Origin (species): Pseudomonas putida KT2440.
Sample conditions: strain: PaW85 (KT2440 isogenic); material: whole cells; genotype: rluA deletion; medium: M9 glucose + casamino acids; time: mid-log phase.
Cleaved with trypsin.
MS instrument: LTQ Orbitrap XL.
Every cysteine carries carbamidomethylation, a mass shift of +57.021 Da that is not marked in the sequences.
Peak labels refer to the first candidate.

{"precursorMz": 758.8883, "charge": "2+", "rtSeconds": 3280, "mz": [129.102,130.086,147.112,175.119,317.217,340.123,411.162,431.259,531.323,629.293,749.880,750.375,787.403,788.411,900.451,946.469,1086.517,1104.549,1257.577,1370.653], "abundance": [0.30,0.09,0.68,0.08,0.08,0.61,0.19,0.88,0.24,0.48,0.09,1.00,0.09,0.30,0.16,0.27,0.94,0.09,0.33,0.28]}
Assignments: y1 147.112 | y3 317.217 | y4 431.259 | b8 900.451 | b10 1086.517 | b12 1257.577 | b12 2+ 629.293 | b13 1370.653 | y1-H2O 129.102 | y1-NH3 130.086 | precursor-H2O 2+ 749.880 | precursor-NH3 2+ 750.375
Shortlist:
1. TRASIQNEADNGLK (fairly high)
Mods: none; Precursor mass error: -1.4 ppm; Bonds covered: 5 of 13; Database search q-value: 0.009; Organism: Pseudomonas putida; Order not fixed by the main ion series: T1-E8, A9-D10